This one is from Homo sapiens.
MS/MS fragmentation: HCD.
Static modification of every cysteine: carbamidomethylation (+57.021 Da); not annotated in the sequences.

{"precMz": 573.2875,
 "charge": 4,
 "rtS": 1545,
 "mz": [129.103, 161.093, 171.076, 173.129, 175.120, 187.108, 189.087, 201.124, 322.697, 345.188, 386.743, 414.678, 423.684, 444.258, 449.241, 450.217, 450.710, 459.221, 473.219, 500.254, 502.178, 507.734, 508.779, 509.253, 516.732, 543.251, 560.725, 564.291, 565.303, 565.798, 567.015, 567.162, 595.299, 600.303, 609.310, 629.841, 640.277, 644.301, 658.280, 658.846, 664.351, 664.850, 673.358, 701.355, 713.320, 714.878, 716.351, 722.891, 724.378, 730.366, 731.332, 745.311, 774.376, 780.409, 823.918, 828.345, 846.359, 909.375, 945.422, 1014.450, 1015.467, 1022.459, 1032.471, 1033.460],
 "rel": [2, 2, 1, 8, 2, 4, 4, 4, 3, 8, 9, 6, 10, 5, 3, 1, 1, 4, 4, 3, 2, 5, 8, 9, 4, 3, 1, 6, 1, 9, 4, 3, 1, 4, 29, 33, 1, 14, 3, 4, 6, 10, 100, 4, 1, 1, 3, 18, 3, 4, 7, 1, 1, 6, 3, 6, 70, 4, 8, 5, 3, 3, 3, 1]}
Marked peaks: 129.103 = y(1)-H2O, 161.093 = a(2), 171.076 = b(2)-H2O, 173.129 = SL-CO internal, 187.108 = VS internal, 189.087 = b(2), 201.124 = SL internal, 345.188 = b(3), 386.743 = y(6)^2+, 414.678 = b(8)-H2O^2+, 423.684 = b(8)^2+, 444.258 = y(7)^2+, 449.241 = y(11)^3+, 473.219 = b(9)^2+, 502.178 = PSDSD internal, 507.734 = b(10)-H2O^2+, 508.779 = y(8)^2+, 516.732 = b(10)^2+, 564.291 = y(9)-H2O^2+, 629.841 = y(10)^2+, 644.301 = b(6), 664.351 = y(11)-H2O^2+, 664.850 = y(11)-NH3^2+, 673.358 = y(11)^2+, 701.355 = y(18)^3+, 713.320 = b(7)-H2O, 722.891 = y(12)^2+, 730.366 = y(19)^3+, 731.332 = b(7), 780.409 = y(13)^2+, 823.918 = y(14)^2+, 828.345 = b(8)-H2O, 846.359 = b(8), 945.422 = b(9), 1014.450 = b(10)-H2O
ID: TSRPSDSDVSLEEDREALRK (prob. 99%)
Elemental formula: C92H156N30O38 | Protein match: Voltage-dependent L-type calcium channel subunit beta-1 (CACNB1, Q02641) | Residues: 64-83 | Protein's organism: Homo sapiens | Precursor neutral mass: 2289.121 Da